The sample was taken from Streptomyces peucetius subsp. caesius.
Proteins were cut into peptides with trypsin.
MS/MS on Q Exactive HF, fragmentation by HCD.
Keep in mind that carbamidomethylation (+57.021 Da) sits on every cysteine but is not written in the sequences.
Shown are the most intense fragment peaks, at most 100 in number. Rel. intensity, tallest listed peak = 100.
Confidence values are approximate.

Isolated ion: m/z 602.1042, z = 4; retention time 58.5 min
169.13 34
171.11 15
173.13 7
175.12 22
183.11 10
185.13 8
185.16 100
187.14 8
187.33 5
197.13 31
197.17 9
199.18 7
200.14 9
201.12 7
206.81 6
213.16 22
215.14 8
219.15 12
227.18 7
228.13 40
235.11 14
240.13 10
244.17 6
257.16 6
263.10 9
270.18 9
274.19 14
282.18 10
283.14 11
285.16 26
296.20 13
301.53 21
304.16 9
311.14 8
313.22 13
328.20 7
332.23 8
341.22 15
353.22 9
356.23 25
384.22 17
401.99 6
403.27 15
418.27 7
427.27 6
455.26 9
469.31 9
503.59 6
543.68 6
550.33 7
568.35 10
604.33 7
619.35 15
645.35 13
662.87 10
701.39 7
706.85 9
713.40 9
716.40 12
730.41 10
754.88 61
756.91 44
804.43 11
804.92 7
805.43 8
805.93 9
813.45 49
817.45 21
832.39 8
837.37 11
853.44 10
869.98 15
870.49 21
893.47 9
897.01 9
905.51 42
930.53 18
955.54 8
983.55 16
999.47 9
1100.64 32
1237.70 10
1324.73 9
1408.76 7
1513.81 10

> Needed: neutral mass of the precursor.
The value is 2404.388 Da, the product of (m/z − 1.00728) and 4.

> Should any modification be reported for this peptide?
No, nothing to report.

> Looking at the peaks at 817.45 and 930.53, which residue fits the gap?
Delta = 113.08; match: leucine or isoleucine (L/I) (residue mass 113.08).

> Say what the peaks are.
332.23,y3
403.27,y4
716.40,y7
817.45,y8
930.53,y9
1100.64,y11
1237.70,y12
619.35,y12^2
1324.73,y13
662.87,y13^2
713.40,y14^2
756.91,y15^2
813.45,y16^2
869.98,y17^2
905.51,y18^2
983.55,y20^2
213.16,b2
270.18,b3
1408.76,y14-NH3
804.43,y16-H2O^2
897.01,y18-NH3^2
185.16,a2
228.13,LGG internal
257.16,AGK internal
285.16,GGLG internal
341.22,LGGL internal

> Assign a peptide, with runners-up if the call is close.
{"VLGGLGVAIISTSHGLLTGQQAGKK": "high, 99%"}

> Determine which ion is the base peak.
m/z 185.16 is labelled a2, which refers to the first 2 residues (VL), charge 1+, minus CO.

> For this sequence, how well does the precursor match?
The deviation from the calculated m/z of 602.1023 is +3.1 ppm.

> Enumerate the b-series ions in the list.
b2 and b3.